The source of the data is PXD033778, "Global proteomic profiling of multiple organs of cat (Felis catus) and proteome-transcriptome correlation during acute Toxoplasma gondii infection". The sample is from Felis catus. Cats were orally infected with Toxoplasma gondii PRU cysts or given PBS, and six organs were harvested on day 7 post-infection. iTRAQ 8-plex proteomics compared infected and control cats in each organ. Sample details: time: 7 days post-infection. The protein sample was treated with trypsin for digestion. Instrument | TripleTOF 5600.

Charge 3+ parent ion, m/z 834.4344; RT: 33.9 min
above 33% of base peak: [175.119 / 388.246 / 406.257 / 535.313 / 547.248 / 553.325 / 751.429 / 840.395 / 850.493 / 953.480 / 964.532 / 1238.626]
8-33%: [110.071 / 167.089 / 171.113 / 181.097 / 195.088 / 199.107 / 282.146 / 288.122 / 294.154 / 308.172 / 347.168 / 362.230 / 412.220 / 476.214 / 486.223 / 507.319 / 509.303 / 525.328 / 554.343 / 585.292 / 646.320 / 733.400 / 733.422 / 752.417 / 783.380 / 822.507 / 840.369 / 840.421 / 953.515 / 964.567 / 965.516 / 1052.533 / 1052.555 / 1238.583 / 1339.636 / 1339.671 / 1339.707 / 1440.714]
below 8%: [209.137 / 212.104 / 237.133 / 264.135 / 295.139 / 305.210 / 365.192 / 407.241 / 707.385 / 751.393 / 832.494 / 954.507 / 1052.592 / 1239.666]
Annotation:
| m/z | ion |
|---|---|
| 175.119 | y1 |
| 347.168 | y3 |
| 476.214 | y4 |
| 547.248 | y5 |
| 646.320 | y6 |
| 783.380 | y7 |
| 840.395 | y8 |
| 953.480 | y9 |
| 1052.555 | y10 |
| 1238.626 | y12 |
| 1339.671 | y13 |
| 1440.714 | y14 |
| 406.257 | b1 |
| 553.325 | b2 |
| 751.429 | b4 |
| 850.493 | b5 |
| 964.532 | b6 |
| 535.313 | b2-H2O |
| 733.422 | b4-H2O |
| 832.494 | b5-H2O |
| 525.328 | a2 |
| 822.507 | a5 |
| 171.113 | IG internal |
| 181.097 | PT-H2O internal |
| 195.088 | GH internal |
| 199.107 | PT internal |
| 212.104 | NP internal |
| 237.133 | HV internal |
| 288.122 | TGE internal |
| 294.154 | GHV internal |
| 308.172 | IGH internal |
| 365.192 | GHVA internal |
| 407.241 | VIGH internal |
| 412.220 | PTVN internal |
| 486.223 | PTTGE internal |
| 585.292 | PTTGEV internal |
| 110.071 | immonium H |
Likeliest peptide: [+304.2054]-TFPTVNPTTGEVIGHVAEGDR
Certainty: high
PTMs: an iTRAQ 8-plex tag on the N-terminus | Molecular formula: C102[13C]7H173N30[15N]O36 | Monoisotopic mass: 2500.2865 Da | Precursor error: -2.0 ppm | Share of listed intensity explained: 72% | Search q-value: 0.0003 | From protein: Aldehyde dehydrogenase domain-containing protein (ALDH1B1, A0ABI7WQ65) | Protein's organism: Felis catus | Precursor neutral mass: 2500.281 Da